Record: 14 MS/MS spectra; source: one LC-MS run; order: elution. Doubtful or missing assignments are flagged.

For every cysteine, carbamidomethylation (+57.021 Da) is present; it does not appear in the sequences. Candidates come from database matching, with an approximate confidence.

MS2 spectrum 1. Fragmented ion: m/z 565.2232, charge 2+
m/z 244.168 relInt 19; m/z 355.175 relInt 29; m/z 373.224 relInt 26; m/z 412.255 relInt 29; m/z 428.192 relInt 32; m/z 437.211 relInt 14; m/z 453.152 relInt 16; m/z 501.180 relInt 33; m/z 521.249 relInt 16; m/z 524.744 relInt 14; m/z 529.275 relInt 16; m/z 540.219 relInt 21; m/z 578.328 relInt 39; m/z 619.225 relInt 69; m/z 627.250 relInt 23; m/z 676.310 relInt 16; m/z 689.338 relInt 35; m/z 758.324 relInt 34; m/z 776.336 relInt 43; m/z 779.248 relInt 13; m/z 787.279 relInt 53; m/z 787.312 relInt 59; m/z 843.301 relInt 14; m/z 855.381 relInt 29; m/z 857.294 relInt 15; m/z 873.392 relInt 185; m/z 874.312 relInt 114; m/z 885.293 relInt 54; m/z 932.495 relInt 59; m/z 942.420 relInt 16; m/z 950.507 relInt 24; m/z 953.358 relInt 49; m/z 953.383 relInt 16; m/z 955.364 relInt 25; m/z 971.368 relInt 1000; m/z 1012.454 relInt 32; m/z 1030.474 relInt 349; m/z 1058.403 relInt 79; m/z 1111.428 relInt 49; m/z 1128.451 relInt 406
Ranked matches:
  ASPSCSS[Phospho]PTR (confidence 95%)
Theoretical neutral mass: 1128.4271 Da
Cleavages seen: 7 of 9
Organism: Homo sapiens
Fragment matches:
373.224 → y3
529.275 → y5-H3PO4
540.219 → y4
627.250 → y5
776.336 → y7-H3PO4
787.279 → y6
857.294 → y7-NH3
873.392 → y8-H3PO4
874.312 → y7
953.358 → y8-H2O
971.368 → y8
1058.403 → y9

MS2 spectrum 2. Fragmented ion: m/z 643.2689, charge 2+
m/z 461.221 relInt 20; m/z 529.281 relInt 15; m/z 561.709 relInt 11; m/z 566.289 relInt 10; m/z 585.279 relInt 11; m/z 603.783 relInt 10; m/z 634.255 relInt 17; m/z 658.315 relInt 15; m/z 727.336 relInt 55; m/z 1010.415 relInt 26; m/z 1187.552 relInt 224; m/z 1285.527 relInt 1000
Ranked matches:
  SSTPRES[Phospho]PCGK (confidence 90%)
Theoretical neutral mass: 1284.5170 Da
Cleavages seen: 4 of 10
Fragment matches:
461.221 → y4
529.281 → b5
561.709 → b10-NH3++
634.255 → parent-H2O++
658.315 → b6
727.336 → b7-H3PO4
1010.415 → y8
1285.527 → parent

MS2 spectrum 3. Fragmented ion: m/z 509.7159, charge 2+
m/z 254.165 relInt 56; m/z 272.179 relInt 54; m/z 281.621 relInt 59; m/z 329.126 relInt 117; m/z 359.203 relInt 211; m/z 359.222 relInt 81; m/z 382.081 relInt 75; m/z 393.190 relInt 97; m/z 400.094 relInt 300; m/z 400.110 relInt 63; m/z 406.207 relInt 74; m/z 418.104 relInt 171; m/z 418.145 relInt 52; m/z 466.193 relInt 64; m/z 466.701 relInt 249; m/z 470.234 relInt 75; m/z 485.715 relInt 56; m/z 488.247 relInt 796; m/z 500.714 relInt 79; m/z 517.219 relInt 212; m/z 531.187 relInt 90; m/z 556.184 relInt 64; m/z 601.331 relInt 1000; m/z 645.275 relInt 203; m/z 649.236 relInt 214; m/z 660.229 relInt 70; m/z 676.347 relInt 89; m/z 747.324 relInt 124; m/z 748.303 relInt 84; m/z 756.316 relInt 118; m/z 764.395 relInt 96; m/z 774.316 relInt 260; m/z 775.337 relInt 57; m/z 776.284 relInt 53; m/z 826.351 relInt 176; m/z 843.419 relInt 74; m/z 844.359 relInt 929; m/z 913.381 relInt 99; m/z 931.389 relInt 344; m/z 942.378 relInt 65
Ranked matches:
  SSY[Phospho]LESPR (confidence 99%)
Theoretical neutral mass: 1017.4168 Da
Cleavages seen: 5 of 7
Organism: Homo sapiens
Fragment matches:
359.203 → y3
400.094 → b3-H2O
418.104 → b3
466.193 → y7++
470.234 → y4-H2O
488.247 → y4
500.714 → parent-H2O++
531.187 → b4
601.331 → y5
660.229 → b5
826.351 → y6-H2O
844.359 → y6
913.381 → y7-H2O
931.389 → y7

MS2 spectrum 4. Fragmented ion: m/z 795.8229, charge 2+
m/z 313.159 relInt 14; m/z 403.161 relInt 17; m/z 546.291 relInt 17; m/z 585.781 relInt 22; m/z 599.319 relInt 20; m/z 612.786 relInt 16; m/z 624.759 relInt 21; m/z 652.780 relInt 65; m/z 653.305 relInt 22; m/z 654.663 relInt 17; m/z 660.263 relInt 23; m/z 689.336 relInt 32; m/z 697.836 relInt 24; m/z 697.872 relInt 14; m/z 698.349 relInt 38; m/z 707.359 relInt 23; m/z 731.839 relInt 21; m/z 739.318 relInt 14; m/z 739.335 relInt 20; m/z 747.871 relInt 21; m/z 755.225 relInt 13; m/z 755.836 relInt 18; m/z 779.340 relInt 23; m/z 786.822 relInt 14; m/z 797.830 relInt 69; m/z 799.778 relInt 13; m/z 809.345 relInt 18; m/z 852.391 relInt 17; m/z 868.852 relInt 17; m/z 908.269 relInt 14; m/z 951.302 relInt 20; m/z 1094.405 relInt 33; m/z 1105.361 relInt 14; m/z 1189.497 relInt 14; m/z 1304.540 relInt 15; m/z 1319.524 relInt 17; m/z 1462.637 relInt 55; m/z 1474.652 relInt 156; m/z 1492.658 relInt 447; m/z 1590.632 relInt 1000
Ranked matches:
  GNDPLTSS[Phospho]PGRS[Phospho]SR (confidence 10%)
  GNDPLTSS[Phospho]PGRSS[Phospho]R (confidence 10%)
  GNDPLTS[Phospho]SPGRS[Phospho]SR (confidence 5%)
  GNDPLT[Phospho]SSPGRS[Phospho]SR (confidence 5%)
Localization is not certain.
Fragment matches (first sequence):
652.780 → y11++
739.318 → y6
786.822 → parent-H2O++
1094.405 → y9
1189.497 → y10-H2O
1304.540 → y11
1590.632 → parent

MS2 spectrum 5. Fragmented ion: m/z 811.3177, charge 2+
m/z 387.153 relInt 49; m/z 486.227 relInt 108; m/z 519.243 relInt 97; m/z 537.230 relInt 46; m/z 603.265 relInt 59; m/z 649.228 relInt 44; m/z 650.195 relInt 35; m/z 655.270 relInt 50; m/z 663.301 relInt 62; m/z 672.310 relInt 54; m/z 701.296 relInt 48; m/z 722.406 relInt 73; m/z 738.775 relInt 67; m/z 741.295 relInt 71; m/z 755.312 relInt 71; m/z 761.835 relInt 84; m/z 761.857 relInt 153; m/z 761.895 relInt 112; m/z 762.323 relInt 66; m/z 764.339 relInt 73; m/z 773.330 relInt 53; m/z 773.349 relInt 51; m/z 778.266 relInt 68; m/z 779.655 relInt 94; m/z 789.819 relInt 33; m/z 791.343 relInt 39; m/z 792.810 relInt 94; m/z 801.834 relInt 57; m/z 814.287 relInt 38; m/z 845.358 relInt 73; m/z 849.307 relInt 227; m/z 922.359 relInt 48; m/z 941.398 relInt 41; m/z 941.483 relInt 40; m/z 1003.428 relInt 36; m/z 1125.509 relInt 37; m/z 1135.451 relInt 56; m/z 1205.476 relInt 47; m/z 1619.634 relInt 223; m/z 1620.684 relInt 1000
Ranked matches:
  ESAEADGLAESSY[Phospho]GR (confidence 60%)
  ESAEADGLAESS[Phospho]YGR (confidence 15%)
  ESAEADGLAES[Phospho]SYGR (confidence 15%)
Localization is not certain.
Organism: Homo sapiens
Fragment matches (first sequence):
649.228 → y5
755.312 → b8-H2O
762.323 → parent-H3PO4++
773.330 → b8
778.266 → y6
849.307 → y7
1205.476 → y11

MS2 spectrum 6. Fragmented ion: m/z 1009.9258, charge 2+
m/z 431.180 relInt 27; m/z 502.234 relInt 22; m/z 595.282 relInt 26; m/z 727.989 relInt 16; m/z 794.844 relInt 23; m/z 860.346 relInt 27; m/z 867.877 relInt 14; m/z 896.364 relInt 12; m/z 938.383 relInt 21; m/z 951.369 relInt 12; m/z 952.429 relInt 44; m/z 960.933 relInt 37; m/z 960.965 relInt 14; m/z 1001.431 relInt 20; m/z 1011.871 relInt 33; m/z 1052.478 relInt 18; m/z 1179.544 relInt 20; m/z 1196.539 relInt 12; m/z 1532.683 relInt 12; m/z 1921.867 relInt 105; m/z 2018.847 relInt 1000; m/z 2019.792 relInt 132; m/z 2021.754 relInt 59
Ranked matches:
  LDSDQQHNLQEHSTTS[Phospho]V (confidence 50%)
  LDSDQQHNLQEHSTT[Phospho]SV (confidence 20%)
  LDSDQQHNLQEHST[Phospho]TSV (confidence 15%)
Localization is not certain.
Organism: Homo sapiens
Fragment matches (first sequence):
431.180 → b4
794.844 → y13++
867.877 → b15++
938.383 → b8
951.369 → b16++
960.933 → parent-H3PO4++
1001.431 → parent-NH3++
1179.544 → b10
1532.683 → b13
2018.847 → parent

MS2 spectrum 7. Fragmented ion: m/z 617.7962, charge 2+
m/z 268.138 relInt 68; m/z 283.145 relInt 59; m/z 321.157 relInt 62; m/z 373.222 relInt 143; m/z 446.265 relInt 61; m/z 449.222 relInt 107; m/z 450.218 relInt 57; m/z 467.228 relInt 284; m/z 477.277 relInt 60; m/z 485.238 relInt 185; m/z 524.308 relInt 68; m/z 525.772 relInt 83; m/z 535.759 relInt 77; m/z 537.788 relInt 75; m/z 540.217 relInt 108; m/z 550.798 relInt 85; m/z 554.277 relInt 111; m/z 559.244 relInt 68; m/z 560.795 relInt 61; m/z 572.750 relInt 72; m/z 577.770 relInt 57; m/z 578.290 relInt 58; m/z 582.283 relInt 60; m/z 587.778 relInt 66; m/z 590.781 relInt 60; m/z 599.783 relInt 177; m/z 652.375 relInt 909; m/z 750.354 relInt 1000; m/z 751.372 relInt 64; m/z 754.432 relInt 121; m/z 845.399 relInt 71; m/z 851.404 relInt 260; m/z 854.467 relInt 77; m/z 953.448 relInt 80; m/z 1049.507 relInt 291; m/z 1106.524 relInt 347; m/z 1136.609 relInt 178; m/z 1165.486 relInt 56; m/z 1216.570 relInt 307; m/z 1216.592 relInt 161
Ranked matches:
  AGGPTTPLS[Phospho]PTR (confidence 98%)
Theoretical neutral mass: 1233.5755 Da
Cleavages seen: 8 of 11
Organism: Homo sapiens
Fragment matches:
283.145 → b4
373.222 → y3
467.228 → b6-H2O
485.238 → b6
540.217 → y4
582.283 → b7
652.375 → y6-H3PO4
750.354 → y6
851.404 → y7
854.467 → y8-H3PO4
1049.507 → y9
1106.524 → y10

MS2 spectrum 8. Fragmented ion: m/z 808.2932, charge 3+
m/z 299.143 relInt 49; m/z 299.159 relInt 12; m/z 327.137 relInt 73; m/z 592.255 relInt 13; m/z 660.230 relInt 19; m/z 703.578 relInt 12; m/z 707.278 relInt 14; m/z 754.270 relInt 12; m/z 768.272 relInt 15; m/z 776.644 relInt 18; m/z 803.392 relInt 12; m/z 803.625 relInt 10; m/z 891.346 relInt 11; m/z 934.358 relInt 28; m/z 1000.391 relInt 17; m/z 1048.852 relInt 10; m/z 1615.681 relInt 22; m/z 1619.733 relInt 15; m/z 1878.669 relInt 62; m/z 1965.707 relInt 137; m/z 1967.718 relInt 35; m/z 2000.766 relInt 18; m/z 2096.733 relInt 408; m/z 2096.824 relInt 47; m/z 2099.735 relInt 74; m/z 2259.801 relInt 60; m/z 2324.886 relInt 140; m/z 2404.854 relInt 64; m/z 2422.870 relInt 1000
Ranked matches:
  YYMSDDISRDS[Phospho]DGMDEQCR (confidence 55%)
  YYMSDDIS[Phospho]RDSDGMDEQCR (confidence 30%)
Localization is not certain.
Organism: Homo sapiens
Fragment matches (first sequence):
299.143 → a2
327.137 → b2
592.255 → y4
660.230 → b5
707.278 → y5
768.272 → y12++
934.358 → y16-H3PO4++
1048.852 → y17++
1878.669 → y15
1965.707 → y16
2096.733 → y17
2259.801 → y18
2422.870 → parent

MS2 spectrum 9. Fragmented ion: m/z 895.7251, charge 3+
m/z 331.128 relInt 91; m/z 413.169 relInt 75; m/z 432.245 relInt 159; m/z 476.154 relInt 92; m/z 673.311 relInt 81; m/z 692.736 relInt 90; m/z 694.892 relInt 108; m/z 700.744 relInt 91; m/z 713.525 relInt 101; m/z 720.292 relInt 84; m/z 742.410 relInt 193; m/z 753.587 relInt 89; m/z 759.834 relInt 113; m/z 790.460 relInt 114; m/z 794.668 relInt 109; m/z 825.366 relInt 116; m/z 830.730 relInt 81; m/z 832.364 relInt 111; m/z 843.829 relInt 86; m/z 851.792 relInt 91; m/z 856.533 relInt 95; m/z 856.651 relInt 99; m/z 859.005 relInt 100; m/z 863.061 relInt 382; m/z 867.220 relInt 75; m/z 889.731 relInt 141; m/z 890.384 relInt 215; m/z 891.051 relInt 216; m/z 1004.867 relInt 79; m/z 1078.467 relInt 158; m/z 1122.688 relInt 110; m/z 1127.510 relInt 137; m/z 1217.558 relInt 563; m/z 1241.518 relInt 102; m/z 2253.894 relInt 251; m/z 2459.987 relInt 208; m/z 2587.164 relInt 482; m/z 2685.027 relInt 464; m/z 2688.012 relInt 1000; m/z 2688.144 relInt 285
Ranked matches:
  LLNS[Phospho]TNREDEDTPPNS[Phospho]PNVDLGK (confidence 25%)
  LLNSTNREDEDT[Phospho]PPNS[Phospho]PNVDLGK (confidence 20%)
  LLNST[Phospho]NREDEDTPPNS[Phospho]PNVDLGK (confidence 10%)
Localization is not certain.
Fragment matches (first sequence):
432.245 → y4
476.154 → int PPNS[Phospho]
742.410 → y7
863.061 → parent-H3PO4+++
1078.467 → b19-H3PO4++
1217.558 → y11
1241.518 → b21++
2253.894 → b19

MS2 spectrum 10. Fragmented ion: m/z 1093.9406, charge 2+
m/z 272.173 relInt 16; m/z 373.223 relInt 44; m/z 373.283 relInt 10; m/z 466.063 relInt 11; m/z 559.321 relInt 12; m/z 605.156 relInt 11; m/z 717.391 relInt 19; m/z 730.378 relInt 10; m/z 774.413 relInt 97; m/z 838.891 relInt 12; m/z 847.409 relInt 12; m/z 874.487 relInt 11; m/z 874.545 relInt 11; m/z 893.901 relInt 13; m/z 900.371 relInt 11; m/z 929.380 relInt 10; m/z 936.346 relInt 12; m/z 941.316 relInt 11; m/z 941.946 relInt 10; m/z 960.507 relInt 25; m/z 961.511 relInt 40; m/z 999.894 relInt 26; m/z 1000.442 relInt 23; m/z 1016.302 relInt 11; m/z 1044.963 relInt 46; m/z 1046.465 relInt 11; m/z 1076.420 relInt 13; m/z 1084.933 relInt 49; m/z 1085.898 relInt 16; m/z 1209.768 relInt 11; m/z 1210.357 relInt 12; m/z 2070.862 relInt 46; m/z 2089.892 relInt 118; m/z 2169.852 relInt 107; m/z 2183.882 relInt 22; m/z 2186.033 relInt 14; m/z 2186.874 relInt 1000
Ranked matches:
  TSS[Phospho]TCSNES[Phospho]LSVGGTSVTPR (confidence 20%)
  TSST[Phospho]CSNES[Phospho]LSVGGTSVTPR (confidence 15%)
  TSSTCS[Phospho]NES[Phospho]LSVGGTSVTPR (confidence 10%)
  TS[Phospho]STCSNES[Phospho]LSVGGTSVTPR (confidence 10%)
Localization is not certain.
Fragment matches (first sequence):
272.173 → y2
373.223 → y3
559.321 → y5
717.391 → y7
774.413 → y8
960.507 → y10
999.894 → y18++
1016.302 → b9-H3PO4
1044.963 → parent-H3PO4++
1084.933 → parent-H2O++
2186.874 → parent

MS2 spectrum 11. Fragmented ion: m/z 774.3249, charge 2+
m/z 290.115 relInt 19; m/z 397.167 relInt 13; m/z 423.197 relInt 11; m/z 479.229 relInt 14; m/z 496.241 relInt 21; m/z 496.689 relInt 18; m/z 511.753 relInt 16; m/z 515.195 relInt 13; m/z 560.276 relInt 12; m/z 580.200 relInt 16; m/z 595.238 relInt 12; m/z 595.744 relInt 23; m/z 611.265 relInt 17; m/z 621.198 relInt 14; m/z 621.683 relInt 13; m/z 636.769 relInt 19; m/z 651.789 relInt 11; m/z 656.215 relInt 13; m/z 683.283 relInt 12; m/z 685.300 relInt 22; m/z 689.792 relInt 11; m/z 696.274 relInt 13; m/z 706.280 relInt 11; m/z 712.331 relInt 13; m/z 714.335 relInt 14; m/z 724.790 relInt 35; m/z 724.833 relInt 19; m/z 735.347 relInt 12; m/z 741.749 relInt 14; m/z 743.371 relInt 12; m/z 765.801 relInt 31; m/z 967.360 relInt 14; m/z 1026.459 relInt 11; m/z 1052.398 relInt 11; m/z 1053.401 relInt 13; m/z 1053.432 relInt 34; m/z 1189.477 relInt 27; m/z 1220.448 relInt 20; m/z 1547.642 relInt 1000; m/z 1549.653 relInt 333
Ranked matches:
  VGMAHPY[Phospho]ESWYK (confidence 90%)
Theoretical neutral mass: 1546.6316 Da
Cleavages seen: 6 of 11
Organism: Homo sapiens
Fragment matches:
479.229 → y3-NH3
496.241 → b5
595.238 → y8++
696.274 → y10++
712.331 → y5
724.790 → y11++
765.801 → parent-NH3++
1052.398 → b9
1053.401 → b9 M+1
1189.477 → y8
1220.448 → b10-H2O
1547.642 → parent

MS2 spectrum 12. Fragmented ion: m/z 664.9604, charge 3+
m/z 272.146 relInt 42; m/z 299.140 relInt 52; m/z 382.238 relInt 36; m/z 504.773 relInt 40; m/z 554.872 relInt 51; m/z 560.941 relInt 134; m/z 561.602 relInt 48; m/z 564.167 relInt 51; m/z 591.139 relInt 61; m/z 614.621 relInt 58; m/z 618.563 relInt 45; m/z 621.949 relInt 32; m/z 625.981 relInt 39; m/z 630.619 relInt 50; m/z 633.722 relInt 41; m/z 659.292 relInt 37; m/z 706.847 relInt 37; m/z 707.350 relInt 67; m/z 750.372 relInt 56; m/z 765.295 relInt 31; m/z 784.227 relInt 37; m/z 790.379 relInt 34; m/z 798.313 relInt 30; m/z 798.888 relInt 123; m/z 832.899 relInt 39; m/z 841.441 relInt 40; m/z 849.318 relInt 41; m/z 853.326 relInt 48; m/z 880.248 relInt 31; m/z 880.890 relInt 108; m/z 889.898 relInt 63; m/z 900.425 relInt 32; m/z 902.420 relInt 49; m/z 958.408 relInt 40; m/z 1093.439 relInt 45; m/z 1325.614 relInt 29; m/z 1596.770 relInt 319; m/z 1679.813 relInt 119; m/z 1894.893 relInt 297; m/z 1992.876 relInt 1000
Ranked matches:
  S[Phospho]QTPSPSTLNIDHMEQK (confidence 65%)
  SQT[Phospho]PSPSTLNIDHMEQK (confidence 25%)
Localization is not certain.
Organism: Homo sapiens
Fragment matches (first sequence):
564.167 → b5-NH3
659.292 → parent-NH3+++
706.847 → y12++
790.379 → y14-NH3++
798.888 → y14++
900.425 → y7
1596.770 → y14
1679.813 → y15-H2O
1992.876 → parent

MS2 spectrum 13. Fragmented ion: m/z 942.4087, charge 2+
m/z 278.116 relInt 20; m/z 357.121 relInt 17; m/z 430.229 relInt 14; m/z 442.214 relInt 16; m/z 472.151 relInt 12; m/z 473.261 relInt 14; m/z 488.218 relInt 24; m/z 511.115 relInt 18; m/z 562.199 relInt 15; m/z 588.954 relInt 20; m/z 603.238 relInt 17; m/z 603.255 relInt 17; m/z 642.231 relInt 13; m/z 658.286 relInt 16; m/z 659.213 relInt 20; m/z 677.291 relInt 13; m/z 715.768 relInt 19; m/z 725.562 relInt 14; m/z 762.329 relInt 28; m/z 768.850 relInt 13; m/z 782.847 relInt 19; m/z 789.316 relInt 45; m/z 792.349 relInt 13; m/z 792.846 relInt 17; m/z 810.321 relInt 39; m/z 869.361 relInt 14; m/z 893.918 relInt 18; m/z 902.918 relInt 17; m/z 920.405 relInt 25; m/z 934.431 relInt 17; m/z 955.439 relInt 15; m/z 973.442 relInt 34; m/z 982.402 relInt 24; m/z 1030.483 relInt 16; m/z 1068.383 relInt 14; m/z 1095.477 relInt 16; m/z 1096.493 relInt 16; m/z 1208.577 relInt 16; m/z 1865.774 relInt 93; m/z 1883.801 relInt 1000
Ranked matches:
  WDEMNILATY[Phospho]HPADK (confidence 98%)
Theoretical neutral mass: 1882.7961 Da
Cleavages seen: 8 of 14
Organism: Homo sapiens
Fragment matches:
430.229 → y4
562.199 → b4
659.213 → b5-NH3
782.847 → y13-H2O++
789.316 → b6
810.321 → y6
869.361 → b14++
955.439 → b8-H2O
973.442 → b8
982.402 → y8
1095.477 → y9
1208.577 → y10
1883.801 → parent

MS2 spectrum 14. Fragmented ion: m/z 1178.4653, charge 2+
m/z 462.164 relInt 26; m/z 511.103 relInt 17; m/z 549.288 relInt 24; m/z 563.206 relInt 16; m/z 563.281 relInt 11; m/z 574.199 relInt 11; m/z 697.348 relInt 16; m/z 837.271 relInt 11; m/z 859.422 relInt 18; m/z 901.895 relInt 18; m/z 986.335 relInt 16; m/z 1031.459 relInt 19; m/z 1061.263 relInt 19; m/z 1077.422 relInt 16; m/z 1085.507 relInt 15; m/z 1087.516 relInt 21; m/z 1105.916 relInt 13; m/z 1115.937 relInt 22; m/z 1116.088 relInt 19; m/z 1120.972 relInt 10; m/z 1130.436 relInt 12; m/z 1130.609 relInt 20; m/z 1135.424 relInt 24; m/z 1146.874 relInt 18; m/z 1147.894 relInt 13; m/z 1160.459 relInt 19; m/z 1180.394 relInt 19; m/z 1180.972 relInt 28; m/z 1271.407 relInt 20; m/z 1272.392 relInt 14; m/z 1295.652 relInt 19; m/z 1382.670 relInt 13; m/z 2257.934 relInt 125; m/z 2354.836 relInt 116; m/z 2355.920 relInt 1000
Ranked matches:
  T[Phospho]EDTDCDGSPLPEYFTEATK (confidence 40%)
  TEDT[Phospho]DCDGSPLPEYFTEATK (confidence 35%)
  TEDTDCDGS[Phospho]PLPEYFTEATK (confidence 15%)
Localization is not certain.
Organism: Homo sapiens
Fragment matches (first sequence):
549.288 → y5
859.422 → y7
1061.263 → b9
1085.507 → y9
1271.407 → b11
1295.652 → y11
1382.670 → y12
2355.920 → parent

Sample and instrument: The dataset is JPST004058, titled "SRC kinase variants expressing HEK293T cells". Biological source: Homo sapiens. Conditions of this sample: strain: HEK293T; material: cell lysate; extract: TiO2 phosphopeptide enrichment. Peptides were generated by digestion with trypsin.